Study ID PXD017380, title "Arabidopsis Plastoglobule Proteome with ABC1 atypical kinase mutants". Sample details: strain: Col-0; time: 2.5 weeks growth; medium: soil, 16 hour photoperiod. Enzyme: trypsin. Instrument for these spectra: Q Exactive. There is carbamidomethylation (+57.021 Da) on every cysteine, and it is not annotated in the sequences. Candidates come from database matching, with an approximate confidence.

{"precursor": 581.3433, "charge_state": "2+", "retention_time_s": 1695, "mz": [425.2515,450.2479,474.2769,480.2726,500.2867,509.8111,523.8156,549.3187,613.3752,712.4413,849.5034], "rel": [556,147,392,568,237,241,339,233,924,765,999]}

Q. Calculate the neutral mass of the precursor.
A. 1160.672 Da, found by subtracting 1.00728 from the m/z and multiplying the difference by 2.

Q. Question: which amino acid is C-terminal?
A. Proline (P).

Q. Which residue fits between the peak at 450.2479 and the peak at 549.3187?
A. The gap comes to 99.0708. The residue that fits is valine (V), residue mass 99.0684.

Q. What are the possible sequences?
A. ALQHVLERVP - 99%

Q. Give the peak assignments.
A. y7 (849.5034) | y5 (613.3752) | y6 (712.4413) | y8-H2O++ (480.2726) | y7++ (425.2515) | b8++ (474.2769) | b9++ (523.8156) | y4 (500.2867) | b5 (549.3187) | b4 (450.2479)

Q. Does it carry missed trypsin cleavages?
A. After R8; 1 in total.